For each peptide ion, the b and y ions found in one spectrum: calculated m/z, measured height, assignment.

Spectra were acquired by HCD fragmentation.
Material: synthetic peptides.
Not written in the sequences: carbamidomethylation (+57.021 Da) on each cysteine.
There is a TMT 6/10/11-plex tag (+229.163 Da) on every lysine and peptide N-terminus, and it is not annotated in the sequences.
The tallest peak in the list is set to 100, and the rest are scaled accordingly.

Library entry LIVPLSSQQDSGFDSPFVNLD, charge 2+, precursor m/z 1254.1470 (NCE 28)
247.129   4 y2
343.254   6 b1
361.172   7 y3
456.338   27 b2
460.240   7 y4
555.407   100 b3
652.460   1 b4
704.361   38 y6
765.544   20 b5
791.393   8 y7
852.576   13 b6
906.420   2 y8
939.608   7 b7
1067.666   12 b8
1110.510   1 y10
1195.725   14 b9
1310.752   16 b10
1397.784   11 b11
1454.805   6 b12
1601.874   10 b13
1716.901   11 b14
1803.933   14 b15

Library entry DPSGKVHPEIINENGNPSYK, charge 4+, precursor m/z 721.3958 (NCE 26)
345.197   15 b1
362.216   61 y4^2+
376.276   16 y1
419.237   3 y5^2+
469.266   10 b9^3+
506.961   12 b10^3+
521.818   2 b6^2+
539.339   19 y2
544.656   7 b11^3+
582.670   10 b12^3+
590.348   26 b7^2+
625.684   13 b13^3+
626.371   21 y3
663.698   16 b14^3+
682.706   24 b15^3+
703.396   8 b9^2+
720.720   100 b16^3+
723.424   70 y4
753.071   1 b17^3+
759.938   9 b10^2+
782.081   2 b18^3+
816.480   9 b11^2+
837.467   2 y5
873.501   4 b12^2+
894.488   4 y6
938.022   5 b13^2+
995.044   4 b14^2+
1023.555   5 b15^2+
1080.576   18 b16^2+

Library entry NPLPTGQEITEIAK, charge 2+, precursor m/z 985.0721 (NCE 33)
344.213   100 b1
376.276   31 y1
441.266   30 b2
447.313   31 y2
554.350   79 b3
560.397   17 y3
651.403   1 b4
689.440   8 y4
708.401   13 y11^2+
752.450   4 b5
764.943   1 y12^2+
790.487   15 y5
809.472   2 b6
813.469   6 y13^2+
903.571   6 y6
937.530   3 b7
1032.614   4 y7
1066.573   4 b8
1160.672   2 y8
1179.657   3 b9
1217.694   4 y9
1318.742   1 y10
1409.747   2 b11
1415.794   16 y11
1625.931   2 y13

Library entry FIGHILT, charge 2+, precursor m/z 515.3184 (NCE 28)
233.150   6 y2
342.705   100 b4^2+
399.247   89 b5^2+
455.789   40 b6^2+
490.323   1 b2
547.344   9 b3
684.403   41 b4
797.487   7 b5

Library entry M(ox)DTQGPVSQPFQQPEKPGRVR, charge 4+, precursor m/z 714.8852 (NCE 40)
175.119   23 y1
274.187   5 y2
292.685   4 y5^2+
314.545   3 y6^3+
377.206   6 b1
389.910   2 y8^3+
471.314   12 y6^2+
475.283   1 y10^3+
487.310   1 y4
492.233   15 b2
535.835   1 y7^2+
556.656   17 y12^3+
584.363   45 y5
593.280   17 b3
628.353   3 y14^3+
648.391   6 y9^2+
693.727   3 y16^3+
712.420   13 y10^2+
712.734   2 y17^3+
721.339   28 b4
755.420   2 y18^3+
778.360   93 b5
785.954   16 y11^2+
834.481   100 y12^2+
875.413   1 b6
898.510   7 y13^2+
941.621   6 y6
942.026   33 y14^2+
974.481   5 b7
991.560   9 y15^2+
1040.087   6 y16^2+
1061.513   3 b8
1068.597   8 y17^2+
1167.716   9 y8
1189.572   2 b9
1295.775   2 y9